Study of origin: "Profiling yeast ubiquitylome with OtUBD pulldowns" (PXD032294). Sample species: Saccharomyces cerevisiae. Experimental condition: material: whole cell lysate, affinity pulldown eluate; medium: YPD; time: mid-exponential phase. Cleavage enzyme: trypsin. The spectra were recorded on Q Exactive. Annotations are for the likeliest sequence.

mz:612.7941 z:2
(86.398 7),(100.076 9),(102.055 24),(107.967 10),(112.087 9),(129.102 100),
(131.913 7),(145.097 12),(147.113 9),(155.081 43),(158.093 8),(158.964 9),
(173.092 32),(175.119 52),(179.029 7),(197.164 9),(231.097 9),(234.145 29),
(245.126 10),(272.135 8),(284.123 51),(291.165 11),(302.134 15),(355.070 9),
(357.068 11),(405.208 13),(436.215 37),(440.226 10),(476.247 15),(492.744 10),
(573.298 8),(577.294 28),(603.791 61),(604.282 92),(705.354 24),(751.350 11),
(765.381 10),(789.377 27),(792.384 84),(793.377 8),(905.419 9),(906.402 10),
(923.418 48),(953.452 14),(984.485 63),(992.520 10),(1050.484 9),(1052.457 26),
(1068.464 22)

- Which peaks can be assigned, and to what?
  y1 at 175.119 | y4 at 436.215 | y7 at 765.381 | y9 at 953.452 | b2 at 272.135 | b5 at 573.298 | b7 at 789.377 | y1-NH3 at 158.093 | y2-NH3 at 245.126 | parent-H2O++ at 603.791 | parent-NH3++ at 604.282 | immonium E at 102.055 | immonium R-NH3 at 112.087

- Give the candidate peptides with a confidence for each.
  - RDTSLSESSSR (99%)
Likely interfering peptide: ATEMSQTANSGK [z=2] - y1 at 147.113 | b2 at 173.092 | y3 at 291.165 | b3 at 302.134 | y4 at 405.208 | y5 at 476.247 | y6 at 577.294 | y7 at 705.354 | y8 at 792.384 | y9 at 923.418